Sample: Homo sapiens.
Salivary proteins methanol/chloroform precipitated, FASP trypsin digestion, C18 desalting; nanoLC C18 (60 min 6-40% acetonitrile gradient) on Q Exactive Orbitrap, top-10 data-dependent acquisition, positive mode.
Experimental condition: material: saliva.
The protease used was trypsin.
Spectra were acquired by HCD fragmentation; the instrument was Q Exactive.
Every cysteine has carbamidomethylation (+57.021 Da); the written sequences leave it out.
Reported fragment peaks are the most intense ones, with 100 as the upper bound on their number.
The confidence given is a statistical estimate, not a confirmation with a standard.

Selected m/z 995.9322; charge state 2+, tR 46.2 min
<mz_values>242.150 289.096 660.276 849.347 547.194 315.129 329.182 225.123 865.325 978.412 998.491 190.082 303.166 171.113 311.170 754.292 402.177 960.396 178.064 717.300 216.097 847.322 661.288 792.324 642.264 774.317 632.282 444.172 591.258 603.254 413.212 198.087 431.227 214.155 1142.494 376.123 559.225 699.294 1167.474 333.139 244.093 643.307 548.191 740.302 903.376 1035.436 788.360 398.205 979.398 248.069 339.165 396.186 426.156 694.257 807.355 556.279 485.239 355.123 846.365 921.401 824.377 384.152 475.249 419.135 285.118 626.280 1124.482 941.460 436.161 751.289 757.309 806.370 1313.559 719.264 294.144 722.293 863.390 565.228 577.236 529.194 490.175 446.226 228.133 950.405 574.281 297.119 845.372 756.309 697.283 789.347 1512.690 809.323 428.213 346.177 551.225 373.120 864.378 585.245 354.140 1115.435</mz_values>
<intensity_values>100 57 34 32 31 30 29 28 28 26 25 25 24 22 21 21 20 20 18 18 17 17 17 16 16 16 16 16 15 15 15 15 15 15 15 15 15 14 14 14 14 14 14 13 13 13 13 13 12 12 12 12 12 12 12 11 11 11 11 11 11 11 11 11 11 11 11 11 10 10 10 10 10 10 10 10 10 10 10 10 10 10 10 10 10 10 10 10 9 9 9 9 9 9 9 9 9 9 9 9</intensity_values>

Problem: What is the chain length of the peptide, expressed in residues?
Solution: 22 residues in total.

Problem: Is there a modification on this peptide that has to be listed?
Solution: No modification to report.

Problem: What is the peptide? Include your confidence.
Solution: LQSSSASYGGGFGGGSCQLGGG
Confidence in the match: 99%

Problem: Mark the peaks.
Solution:
ion	m/z
y3	190.082
a2	214.155
b2-17	225.123
LGG internal	228.133
b2	242.150
y4	303.166
b3-18	311.170
b3	329.182
SSSA internal	333.139
b4-18	398.205
CQL internal	402.177
y5	431.227
b5-18	485.239
b6-18	556.279
b6	574.281
y6	591.258
b7-18	643.307
y7-18	660.276
y8-18	717.300
y9-18	774.317
y9	792.324
b8-18	806.370
b8-17	807.355
b8	824.377
y10	849.347
b9-18	863.390
b9-17	864.378
b10-17	921.401
b11-17	978.412
y11-17	979.398
y12-18	1035.436
b12-18	1124.482
b12	1142.494
y14	1167.474
b15	1313.559

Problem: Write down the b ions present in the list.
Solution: b2, b3, b6, b8, b12 and b15.

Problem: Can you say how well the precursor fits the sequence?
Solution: Referenced to the computed m/z of 995.9316, the error is +0.6 ppm.

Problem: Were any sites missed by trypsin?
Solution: None present.

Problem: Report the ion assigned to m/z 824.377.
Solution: At m/z 824.377: b8, corresponding to the first 8 residues (LQSSSASY), charge 1+.